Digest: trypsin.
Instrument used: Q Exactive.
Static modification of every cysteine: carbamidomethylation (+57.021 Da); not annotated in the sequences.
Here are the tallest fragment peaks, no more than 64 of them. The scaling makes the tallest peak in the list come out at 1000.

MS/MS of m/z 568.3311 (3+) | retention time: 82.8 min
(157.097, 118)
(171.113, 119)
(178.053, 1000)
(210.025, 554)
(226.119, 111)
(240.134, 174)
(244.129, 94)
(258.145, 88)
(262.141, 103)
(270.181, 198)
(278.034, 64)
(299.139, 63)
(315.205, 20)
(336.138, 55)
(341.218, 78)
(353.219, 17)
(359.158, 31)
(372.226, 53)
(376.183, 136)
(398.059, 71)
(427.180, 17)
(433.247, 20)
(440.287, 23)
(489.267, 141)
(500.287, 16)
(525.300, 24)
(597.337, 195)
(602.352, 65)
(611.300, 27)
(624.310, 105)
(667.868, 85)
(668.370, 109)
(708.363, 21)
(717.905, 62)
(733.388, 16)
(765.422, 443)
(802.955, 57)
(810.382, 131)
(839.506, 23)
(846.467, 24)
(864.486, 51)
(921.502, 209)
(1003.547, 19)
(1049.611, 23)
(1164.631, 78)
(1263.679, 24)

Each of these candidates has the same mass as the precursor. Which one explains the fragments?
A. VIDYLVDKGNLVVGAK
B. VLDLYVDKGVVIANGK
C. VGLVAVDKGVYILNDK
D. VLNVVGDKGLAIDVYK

VGLVAVDKGVYILNDK, listed as C. Counting the matched b and y ions gives 1 for A, 1 for B, 16 for C and 0 for D.

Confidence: 99%
Identified fragments: 765.422 [y_6], 921.502 [y_8], 270.181 [b_3], 489.267 [y_4], 376.183 [y_3], 157.097 [b_2], 668.370 [y_12^2+i], 262.141 [y_2], 244.129 [y_2-H2O], 667.868 [y_12^2], 1164.631 [y_10], 341.218 [internal ILN], 602.352 [y_5], 864.486 [y_7], 359.158 [y_3-NH3], 525.300 [y_9^2], 846.467 [y_7-H2O], 1263.679 [y_11], 839.506 [b_9], 1049.611 [y_9], 440.287 [b_5], 433.247 [internal GVYI]